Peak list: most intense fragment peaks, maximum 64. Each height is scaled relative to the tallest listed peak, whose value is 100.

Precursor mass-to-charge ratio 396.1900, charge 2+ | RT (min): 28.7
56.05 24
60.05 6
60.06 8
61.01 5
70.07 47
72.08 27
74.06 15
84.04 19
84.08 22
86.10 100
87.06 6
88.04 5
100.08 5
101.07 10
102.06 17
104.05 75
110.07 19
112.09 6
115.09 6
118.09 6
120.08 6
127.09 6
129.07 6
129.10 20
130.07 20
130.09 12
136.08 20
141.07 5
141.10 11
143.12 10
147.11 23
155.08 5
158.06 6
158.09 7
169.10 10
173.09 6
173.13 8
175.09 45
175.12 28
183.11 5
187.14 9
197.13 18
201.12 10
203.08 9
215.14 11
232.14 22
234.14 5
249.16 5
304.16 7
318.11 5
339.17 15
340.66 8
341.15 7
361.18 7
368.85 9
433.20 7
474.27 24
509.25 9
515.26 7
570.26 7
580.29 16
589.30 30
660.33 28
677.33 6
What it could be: {"MADLEGR": "secure"}
PTMs: none | Theoretical neutral mass: 790.3643 Da | Precursor error: +1.4 ppm | Matched intensity: 44% | Cleavages seen: 6 of 6 | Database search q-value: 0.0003 | Protein match: Intermediate filament protein ifa-4 (ifa-4, P90900) | Protein positions: 342-348 | Protein's organism: Caenorhabditis elegans | Residues whose order the peaks leave open: none
Peak assignments:
56.05 24 unknown
60.05 6 unknown
60.06 8 unknown
61.01 5 unknown
70.07 47 unknown
72.08 27 unknown
74.06 15 unknown
84.04 19 imm(E-18)
84.08 22 unknown
86.10 100 imm(L/I)
87.06 6 unknown
88.04 5 imm(D)
100.08 5 unknown
101.07 10 unknown
102.06 17 imm(E)
104.05 75 imm(M)
110.07 19 unknown
112.09 6 imm(R-17)
115.09 6 unknown
118.09 6 unknown
120.08 6 unknown
127.09 6 unknown
129.07 6 unknown
129.10 20 unknown
130.07 20 unknown
130.09 12 unknown
136.08 20 unknown
141.07 5 unknown
141.10 11 unknown
143.12 10 unknown
147.11 23 unknown
155.08 5 unknown
158.06 6 unknown
158.09 7 y1-17
169.10 10 unknown
173.09 6 unknown
173.13 8 unknown
175.09 45 a2
175.12 28 y1
183.11 5 unknown
187.14 9 unknown
197.13 18 unknown
201.12 10 unknown
203.08 9 b2
215.14 11 unknown
232.14 22 y2
234.14 5 unknown
249.16 5 unknown
304.16 7 unknown
318.11 5 b3
339.17 15 unknown
340.66 8 unknown
341.15 7 unknown
361.18 7 y3
368.85 9 unknown
433.20 7 unknown
474.27 24 y4
509.25 9 unknown
515.26 7 unknown
570.26 7 unknown
580.29 16 unknown
589.30 30 y5
660.33 28 y6
677.33 6 unknown

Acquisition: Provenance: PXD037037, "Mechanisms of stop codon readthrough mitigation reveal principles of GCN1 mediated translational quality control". The study covers Caenorhabditis elegans and Homo sapiens. Digestion of the proteins employed trypsin. The instrument in this experiment was Q Exactive HF; ions were fragmented by HCD.